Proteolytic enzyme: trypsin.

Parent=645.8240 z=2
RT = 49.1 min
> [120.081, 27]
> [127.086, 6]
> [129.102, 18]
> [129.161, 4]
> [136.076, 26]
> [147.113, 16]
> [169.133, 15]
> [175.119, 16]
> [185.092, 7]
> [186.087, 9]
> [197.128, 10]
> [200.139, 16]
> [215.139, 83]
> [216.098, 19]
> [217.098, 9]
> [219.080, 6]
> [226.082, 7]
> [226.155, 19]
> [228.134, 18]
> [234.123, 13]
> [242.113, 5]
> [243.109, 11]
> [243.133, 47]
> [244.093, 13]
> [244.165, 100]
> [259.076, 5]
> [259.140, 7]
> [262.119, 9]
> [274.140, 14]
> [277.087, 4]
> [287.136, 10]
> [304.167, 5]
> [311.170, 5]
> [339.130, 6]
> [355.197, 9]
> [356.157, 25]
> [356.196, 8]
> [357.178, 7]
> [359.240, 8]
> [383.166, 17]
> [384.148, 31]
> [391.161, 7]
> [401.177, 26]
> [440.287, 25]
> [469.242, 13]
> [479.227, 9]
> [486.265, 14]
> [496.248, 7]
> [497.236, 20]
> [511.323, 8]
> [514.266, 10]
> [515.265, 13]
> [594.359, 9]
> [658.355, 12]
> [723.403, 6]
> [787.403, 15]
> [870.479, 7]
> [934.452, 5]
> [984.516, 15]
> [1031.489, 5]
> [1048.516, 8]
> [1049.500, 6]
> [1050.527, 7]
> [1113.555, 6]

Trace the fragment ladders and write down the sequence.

Neutral precursor mass: 1289.633 Da, from m/z 645.8240 at charge 2+.

Beginning at water plus a proton (19.018), read the y ions from the C-terminus:
y1 147.113: +128.095 = K
y2 244.165: +97.052 = P
y4 440.287: +196.122 = a gap that could be P + V
y5 511.323: +71.036 = A
y6 658.355: +147.032 = M(+15.99)
y7 787.403: +129.048 = E
y9 1048.516: +261.113 = a gap that could be F + N
The gap from the last y ion to the whole peptide (MH+) is 242.12, which corresponds to a gap that could be E + L/I, or K + N

We read the b series from the N-terminus, starting from a proton (1.007):
b2 243.133: +242.126 = a gap that could be E + L/I, or K + N
b3 357.178: +114.045 = N

Across the two ladders, b 357.178 to the complement of y 787.403: 147.07 = F

The steps fix {242.126}NFEM(ox)A{196.122}PK, where a mass stands for residues that they leave open.

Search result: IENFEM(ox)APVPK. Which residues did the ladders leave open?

Gap 242.126 -> IE (242.127)
Gap 196.122 -> PV (196.121)
Whole peptide: calculated 1289.633 Da, measured 1289.633.

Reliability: almost certain
Interpreted peaks: 120.081 [Imm-F], 129.102 [y1-H2O+], 147.113 [y1+], 215.139 [a2+], 226.155 [y2-H2O+], 243.133 [b2+], 244.165 [y2+], 357.178 [b3+], 391.161 [int. ENF], 440.287 [y4+], 511.323 [y5+], 594.359 [y6-CH4SO+], 658.355 [y6+], 723.403 [y7-CH4SO+], 787.403 [y7+], 984.516 [y9-CH4SO+], 1031.489 [y9-NH3+], 1048.516 [y9+], 1113.555 [y10-CH4SO+]